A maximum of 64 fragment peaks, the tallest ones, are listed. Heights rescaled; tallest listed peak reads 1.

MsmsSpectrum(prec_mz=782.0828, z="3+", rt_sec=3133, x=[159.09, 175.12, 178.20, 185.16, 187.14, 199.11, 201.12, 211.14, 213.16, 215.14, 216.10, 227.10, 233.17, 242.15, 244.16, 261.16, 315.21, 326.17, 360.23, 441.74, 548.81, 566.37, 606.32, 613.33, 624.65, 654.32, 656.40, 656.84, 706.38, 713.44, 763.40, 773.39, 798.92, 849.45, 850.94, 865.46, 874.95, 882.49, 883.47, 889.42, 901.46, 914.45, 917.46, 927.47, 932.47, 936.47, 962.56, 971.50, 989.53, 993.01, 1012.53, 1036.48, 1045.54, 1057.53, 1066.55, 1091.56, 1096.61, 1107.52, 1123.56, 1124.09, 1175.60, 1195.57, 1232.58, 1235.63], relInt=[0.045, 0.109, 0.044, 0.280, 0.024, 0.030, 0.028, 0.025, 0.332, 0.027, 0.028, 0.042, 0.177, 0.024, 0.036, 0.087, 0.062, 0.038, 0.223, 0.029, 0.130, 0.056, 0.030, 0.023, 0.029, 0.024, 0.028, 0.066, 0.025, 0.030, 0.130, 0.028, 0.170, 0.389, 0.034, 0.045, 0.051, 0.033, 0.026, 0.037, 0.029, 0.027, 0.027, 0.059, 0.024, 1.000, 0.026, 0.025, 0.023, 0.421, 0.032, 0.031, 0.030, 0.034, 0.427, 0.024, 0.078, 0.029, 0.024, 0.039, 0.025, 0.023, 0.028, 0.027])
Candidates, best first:
1) VLFIC(pam)TANVTDTIPEPLRDR	high
Elemental formula: C103H170N28O32S
Calculated mass: 2343.2257 Da
Precursor mass error: +0.4 ppm
Backbone bonds with an ion: 12 of 19
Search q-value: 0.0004
Protein match: Lon protease homolog, mitochondrial (LONP1, P36776)
Residues: 633-652
Species: Homo sapiens
Neutral mass: 2343.227 Da
Fragment annotation: 936.47 = y16^2; 1066.55 = y18^2; 993.01 = y17^2; 849.45 = y15^2; 213.16 = b2; 185.16 = a2; 360.23 = b3; 233.17 = internal LF-CO; 798.92 = y14^2; 548.81 = y9^2; 763.40 = y13^2; 175.12 = y1; 261.16 = internal LF; 1096.61 = y9; 656.84 = y11^2; 927.47 = y16-H2O^2; 865.46 = y7-NH3; 227.10 = internal PE; 606.32 = y10^2; 199.11 = internal PE-CO; 441.74 = y7^2; 201.12 = internal VT; 215.14 = internal TI; 706.38 = y12^2; 211.14 = internal IP; 187.14 = internal TI-CO

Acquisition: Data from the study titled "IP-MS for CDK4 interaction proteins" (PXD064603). Organism: Homo sapiens. The sample: strain: HEK-293T; material: cells; genotype: Flag-CDK4 overexpression; treatment: anti-Flag immunoprecipitation; time: 48 h after transfection; extract: Flag M2-agarose pull-down, SDS-PAGE. Digestion was done with trypsin. Precursors were fragmented using HCD; instrument: Orbitrap Fusion Lumos.